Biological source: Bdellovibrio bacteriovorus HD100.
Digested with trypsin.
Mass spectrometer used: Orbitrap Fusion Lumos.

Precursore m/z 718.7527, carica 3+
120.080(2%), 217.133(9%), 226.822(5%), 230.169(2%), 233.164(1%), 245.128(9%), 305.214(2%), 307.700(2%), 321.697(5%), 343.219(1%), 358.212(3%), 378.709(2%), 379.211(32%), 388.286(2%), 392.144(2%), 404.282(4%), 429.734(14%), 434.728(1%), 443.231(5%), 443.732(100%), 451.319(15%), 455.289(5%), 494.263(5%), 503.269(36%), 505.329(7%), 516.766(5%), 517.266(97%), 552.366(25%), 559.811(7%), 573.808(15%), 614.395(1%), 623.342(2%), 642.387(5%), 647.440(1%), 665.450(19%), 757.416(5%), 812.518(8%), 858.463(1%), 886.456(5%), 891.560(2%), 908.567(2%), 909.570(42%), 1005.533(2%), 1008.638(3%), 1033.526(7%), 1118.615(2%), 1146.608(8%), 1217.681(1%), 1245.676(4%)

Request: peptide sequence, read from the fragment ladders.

A neutral mass of 2153.236 Da follows from the precursor at m/z 718.7527 with charge 3+.

We read the y series from the C-terminus, starting from water plus a proton (19.018):
y1 451.319: +432.301 = K(+304.21)
y2 552.366: +101.047 = T
y3 665.450: +113.084 = L/I
y4 812.518: +147.068 = F
y5 909.570: +97.052 = P
y6 1008.638: +99.068 = V
Beyond the last y ion, up to the whole peptide (MH+): 1145.61 = residues not identified by this step

b series | from N-terminus | start H+ (1.007):
b1 404.282: +403.275 = V with the terminal +304.21
b2 505.329: +101.047 = T
b3 642.387: +137.058 = H
b4 757.416: +115.029 = D
b5 886.456: +129.040 = E
b6 1033.526: +147.070 = F
b7 1146.608: +113.082 = L/I
b8 1245.676: +99.068 = V

The peptide that matches is (+304.21)-VTHDEFLVPFLTK(+304.21), with a calculated mass of 2153.238 Da. Caveat: nothing in these steps tells L from I.

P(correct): 0.99
Explained peaks: imm. F at 120.080, int(PF-CO) at 217.133, int(PF) at 245.128, cleaved tag at 305.214, b3++ at 321.697, int(PFL) at 358.212, b4++ at 379.211, int(DEF) at 392.144, b1 at 404.282, b5-H2O++ at 434.728, b5++ at 443.732, y1 at 451.319, y5++ at 455.289, b2 at 505.329, b6++ at 517.266, y2 at 552.366, b7++ at 573.808, a3 at 614.395, b8++ at 623.342, b3 at 642.387, y3-H2O at 647.440, y3 at 665.450, b4 at 757.416, y4 at 812.518, a5 at 858.463, b5 at 886.456, y5-H2O at 891.560, y5 at 909.570, a6 at 1005.533, y6 at 1008.638, b6 at 1033.526, a7 at 1118.615, b7 at 1146.608, a8 at 1217.681, b8 at 1245.676